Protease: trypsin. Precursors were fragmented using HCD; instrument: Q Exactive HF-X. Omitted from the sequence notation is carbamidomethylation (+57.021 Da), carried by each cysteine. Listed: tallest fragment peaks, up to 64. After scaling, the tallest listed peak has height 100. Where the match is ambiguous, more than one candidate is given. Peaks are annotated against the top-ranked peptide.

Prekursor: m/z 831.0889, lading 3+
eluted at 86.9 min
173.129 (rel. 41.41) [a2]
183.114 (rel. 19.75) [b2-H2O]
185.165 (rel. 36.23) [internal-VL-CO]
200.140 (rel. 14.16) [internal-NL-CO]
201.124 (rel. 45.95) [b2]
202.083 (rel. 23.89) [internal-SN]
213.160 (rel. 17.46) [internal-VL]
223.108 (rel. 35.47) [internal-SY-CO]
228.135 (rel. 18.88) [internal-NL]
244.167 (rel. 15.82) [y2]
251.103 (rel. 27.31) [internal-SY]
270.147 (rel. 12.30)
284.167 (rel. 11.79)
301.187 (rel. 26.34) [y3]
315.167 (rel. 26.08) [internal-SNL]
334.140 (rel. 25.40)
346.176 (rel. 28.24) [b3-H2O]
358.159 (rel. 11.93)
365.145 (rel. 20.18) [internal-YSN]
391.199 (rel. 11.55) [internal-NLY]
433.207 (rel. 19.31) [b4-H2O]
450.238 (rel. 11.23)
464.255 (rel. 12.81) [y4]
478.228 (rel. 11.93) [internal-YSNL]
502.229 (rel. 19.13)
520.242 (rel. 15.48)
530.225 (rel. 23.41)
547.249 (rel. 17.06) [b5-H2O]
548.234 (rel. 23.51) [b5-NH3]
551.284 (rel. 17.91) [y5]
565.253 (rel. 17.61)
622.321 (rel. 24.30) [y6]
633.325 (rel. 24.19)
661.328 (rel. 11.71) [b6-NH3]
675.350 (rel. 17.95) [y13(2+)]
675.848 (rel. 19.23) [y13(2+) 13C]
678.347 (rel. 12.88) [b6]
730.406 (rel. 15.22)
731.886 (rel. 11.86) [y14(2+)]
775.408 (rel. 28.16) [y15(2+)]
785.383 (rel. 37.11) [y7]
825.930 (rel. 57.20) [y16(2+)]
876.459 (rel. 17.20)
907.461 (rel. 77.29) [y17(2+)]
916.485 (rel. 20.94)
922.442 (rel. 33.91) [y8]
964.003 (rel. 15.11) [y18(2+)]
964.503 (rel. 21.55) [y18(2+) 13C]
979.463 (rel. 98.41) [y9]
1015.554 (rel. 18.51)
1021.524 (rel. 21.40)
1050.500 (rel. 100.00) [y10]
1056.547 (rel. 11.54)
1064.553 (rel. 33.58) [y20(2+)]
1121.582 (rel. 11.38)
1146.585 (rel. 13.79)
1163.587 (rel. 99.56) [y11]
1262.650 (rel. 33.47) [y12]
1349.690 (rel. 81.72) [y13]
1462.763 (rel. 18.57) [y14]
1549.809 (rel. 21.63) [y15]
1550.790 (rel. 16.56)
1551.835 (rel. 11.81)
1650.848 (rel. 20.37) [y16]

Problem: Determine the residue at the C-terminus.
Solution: Lysine, i.e. K.

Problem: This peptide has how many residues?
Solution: Residues: 23.

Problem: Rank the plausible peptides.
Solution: LSYSNLYTSISVLAGHYASYGPK
Match confidence: 0.99